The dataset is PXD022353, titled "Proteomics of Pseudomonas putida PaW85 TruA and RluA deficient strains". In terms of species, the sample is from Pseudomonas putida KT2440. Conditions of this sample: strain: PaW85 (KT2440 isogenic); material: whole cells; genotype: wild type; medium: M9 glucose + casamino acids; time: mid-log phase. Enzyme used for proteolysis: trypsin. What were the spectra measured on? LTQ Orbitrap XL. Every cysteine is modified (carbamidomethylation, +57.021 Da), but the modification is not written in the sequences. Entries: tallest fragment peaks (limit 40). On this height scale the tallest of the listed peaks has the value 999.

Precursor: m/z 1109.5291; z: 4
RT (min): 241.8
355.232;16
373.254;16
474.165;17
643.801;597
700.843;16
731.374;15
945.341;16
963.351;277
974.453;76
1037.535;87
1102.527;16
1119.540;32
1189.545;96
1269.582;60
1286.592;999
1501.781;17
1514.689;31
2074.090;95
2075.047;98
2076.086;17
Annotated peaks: {"355.232": "b3+", "373.254": "y3+", "474.165": "internal PCTD", "643.801": "y11++", "731.374": "y6+", "974.453": "y8+", "1037.535": "b18++", "1102.527": "y9+", "1119.540": "b10+", "1189.545": "y10+", "1269.582": "y11-NH3+", "1286.592": "y11+", "1514.689": "y13+", "2074.090": "b18+"}
Assignment: LLQSMGFDQVFNIVDRPIPCTDCLTDLPSQDQNEDVVR
Certainty: fairly high, 90%
Chemical formula: C189H300N52O65S3
Calculated mass: 4434.0930 Da
Error: -1.3 ppm
Backbone bonds with an ion: 10 of 37
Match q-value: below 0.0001
Protein: Anti-anti-sigma factor (PP_2166, Q88KX3)
Species: Pseudomonas putida
Residues whose order the peaks leave open: L1-Q3, S4-V10, F11-I18, P19-T25, D26-L27, D31-Q32, N33-D35, V36-R38